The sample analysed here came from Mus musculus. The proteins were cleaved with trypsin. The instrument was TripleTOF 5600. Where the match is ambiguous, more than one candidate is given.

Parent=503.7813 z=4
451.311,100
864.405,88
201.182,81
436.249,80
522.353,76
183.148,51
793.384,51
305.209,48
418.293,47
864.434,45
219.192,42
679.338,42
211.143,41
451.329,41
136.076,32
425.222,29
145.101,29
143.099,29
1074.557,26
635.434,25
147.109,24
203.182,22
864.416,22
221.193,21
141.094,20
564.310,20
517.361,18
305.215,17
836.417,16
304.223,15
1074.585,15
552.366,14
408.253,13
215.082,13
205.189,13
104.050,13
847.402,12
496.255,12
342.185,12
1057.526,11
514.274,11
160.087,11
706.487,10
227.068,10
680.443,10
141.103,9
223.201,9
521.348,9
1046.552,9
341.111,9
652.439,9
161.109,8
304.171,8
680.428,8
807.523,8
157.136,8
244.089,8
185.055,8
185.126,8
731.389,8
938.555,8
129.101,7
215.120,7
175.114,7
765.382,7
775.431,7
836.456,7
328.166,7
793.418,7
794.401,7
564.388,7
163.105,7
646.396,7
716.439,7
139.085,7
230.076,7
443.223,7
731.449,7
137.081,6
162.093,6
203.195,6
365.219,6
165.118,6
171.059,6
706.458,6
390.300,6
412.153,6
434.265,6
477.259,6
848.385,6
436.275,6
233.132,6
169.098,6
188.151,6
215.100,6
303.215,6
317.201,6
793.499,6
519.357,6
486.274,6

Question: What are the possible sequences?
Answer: (+304.21)-MQDNAPLMTALAK(+304.21)
Confidence: near certain

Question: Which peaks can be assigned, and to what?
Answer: 104.05 (Imm-M); 305.21 (whole tag); 342.19 (internal PLM); 408.25 (a1); 436.25 (b1); 451.31 (y1); 522.35 (y2); 564.31 (b2); 635.43 (y3); 679.34 (b3); 706.49 (y4); 765.38 (a4); 793.38 (b4); 807.52 (y5); 836.42 (a5); 847.40 (b5-NH3); 864.42 (b5); 938.56 (y6); 1046.55 (a7); 1057.53 (b7-NH3); 1074.56 (b7)

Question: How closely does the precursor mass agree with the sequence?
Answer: The calculated m/z is 503.7837, so the error is -4.7 ppm.

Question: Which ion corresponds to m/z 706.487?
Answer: At m/z 706.487: y4, corresponding to the last 4 residues (ALAK), charge 1+.